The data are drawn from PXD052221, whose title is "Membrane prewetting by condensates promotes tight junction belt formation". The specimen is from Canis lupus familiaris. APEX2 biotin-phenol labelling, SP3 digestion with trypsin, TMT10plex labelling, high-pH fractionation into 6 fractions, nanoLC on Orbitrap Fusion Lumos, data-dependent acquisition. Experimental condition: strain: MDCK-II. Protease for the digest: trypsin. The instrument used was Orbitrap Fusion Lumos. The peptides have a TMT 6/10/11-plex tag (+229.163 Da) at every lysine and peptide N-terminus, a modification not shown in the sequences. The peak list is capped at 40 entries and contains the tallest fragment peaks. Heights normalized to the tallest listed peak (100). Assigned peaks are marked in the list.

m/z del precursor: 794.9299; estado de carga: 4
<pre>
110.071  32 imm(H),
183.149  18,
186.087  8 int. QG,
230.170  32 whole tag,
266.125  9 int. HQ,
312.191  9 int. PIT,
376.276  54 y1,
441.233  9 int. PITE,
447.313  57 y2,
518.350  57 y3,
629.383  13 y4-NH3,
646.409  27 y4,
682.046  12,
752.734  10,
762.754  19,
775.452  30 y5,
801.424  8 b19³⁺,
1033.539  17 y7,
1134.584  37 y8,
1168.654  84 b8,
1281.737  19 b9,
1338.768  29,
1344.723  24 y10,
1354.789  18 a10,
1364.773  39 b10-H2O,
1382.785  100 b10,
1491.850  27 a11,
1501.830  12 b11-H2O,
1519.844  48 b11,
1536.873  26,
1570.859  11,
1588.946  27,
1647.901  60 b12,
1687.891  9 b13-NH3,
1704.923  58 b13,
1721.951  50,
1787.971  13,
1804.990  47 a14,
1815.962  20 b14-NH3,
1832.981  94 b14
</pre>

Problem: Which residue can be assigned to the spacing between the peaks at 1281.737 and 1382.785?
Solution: The match is threonine (T): gap 101.048, residue mass 101.048.

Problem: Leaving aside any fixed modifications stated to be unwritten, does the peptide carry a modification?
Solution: Negative.

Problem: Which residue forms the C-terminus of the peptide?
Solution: Residue: lysine (K).

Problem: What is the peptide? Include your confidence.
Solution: VTRPQELDLTHQGQPITEEEQAAK (99%)

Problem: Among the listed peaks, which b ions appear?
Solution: b8, b9, b10, b11, b12, b13, b14 and b19.

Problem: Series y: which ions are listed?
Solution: y1, y2, y3, y4, y5, y7, y8 and y10.